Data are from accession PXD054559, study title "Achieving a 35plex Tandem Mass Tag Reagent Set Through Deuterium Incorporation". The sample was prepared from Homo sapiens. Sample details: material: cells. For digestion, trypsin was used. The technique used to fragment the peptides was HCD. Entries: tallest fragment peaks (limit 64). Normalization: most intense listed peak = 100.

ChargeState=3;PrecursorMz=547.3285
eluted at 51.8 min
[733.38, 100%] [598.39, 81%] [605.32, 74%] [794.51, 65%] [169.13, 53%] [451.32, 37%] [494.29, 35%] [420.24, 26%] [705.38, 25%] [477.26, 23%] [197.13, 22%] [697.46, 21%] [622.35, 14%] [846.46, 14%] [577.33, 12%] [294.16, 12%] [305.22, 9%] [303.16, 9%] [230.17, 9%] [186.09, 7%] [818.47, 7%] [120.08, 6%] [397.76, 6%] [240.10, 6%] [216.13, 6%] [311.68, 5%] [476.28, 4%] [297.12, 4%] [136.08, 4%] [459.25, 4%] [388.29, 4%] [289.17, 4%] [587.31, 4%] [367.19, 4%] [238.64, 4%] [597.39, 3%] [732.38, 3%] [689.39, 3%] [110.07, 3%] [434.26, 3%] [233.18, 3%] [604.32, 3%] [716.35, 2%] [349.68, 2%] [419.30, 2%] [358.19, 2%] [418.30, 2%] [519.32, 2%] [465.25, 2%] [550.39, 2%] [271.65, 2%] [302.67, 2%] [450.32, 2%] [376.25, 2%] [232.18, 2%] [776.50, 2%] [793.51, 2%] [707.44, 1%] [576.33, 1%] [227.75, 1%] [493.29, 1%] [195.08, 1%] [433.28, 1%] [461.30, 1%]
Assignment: [TMTpro]-DGQQIPVFK[TMTpro]
Probability correct: 0.99
Close rivals: n/a
PTMs: a TMTpro tag on the N-terminus and a TMTpro tag on K9
Formula: C63[13C]14H124N14[15N]4O20
Explained intensity: 77%
Backbone bonds with an ion: 8 of 8
Protein match: Cytochrome c oxidase assembly factor 1 homolog (COA1, Q9GZY4)
Position in protein: 126-134
Taxon: Homo sapiens
Precursor neutral mass: 1638.964 Da
Annotated peaks: 451.32 is y1; 598.39 is y2; 697.46 is y3; 794.51 is y4; 397.76 is y4²⁺; 420.24 is b1; 477.26 is b2; 605.32 is b3; 733.38 is b4; 846.46 is b5; 776.50 is y4-H2O; 459.25 is b2-H2O; 587.31 is b3-H2O; 716.35 is b4-NH3; 577.33 is a3; 705.38 is a4; 818.47 is a5; 169.13 is int. PV-CO; 186.09 is int. GQ; 197.13 is int. PV; 120.08 is imm(F); 305.22 is whole tag